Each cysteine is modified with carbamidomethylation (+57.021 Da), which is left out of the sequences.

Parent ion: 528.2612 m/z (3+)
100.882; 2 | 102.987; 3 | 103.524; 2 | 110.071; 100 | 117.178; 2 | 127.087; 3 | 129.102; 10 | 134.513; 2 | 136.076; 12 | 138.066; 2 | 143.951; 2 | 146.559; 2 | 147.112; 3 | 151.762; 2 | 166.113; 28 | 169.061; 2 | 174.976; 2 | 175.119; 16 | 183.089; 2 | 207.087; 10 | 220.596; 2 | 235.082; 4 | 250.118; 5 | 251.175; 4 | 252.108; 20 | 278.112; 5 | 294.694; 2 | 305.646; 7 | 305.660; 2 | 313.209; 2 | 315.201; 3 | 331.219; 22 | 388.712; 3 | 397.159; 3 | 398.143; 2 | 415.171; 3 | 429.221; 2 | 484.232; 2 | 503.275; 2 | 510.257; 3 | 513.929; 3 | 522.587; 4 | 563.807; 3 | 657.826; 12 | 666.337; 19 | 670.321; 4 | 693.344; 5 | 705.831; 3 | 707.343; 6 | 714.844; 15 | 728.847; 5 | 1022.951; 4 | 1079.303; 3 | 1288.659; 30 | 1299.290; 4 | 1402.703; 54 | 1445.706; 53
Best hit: HNYYTSISK[Carbamyl]DRR
Confidence: leaning
Measured neutral mass: 1581.762 Da
Marked peaks: 110.071 H immonium | 136.076 Y immonium | 166.113 y2^2 | 175.119 y1 | 235.082 b2-17 | 250.118 internal-NY-28 | 252.108 b2 | 278.112 internal-NY | 313.209 y2-18 | 331.219 y2 | 397.159 b3-18 | 398.143 b3-17 | 415.171 b3 | 429.221 y3-17 | 503.275 y8^2 | 522.587 parent-17^3 | 657.826 y10-17^2 | 666.337 y10^2 | 714.844 y11-17^2 | 1445.706 y11

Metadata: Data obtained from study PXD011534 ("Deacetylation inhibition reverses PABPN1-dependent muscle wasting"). Organism(s): Mus musculus. Experimental condition: genotype: PABPN1 knockdown (shRNA); extract: acetyl-lysine peptide enrichment. Digestion protease: trypsin. Tandem mass spectra were obtained on Q Exactive.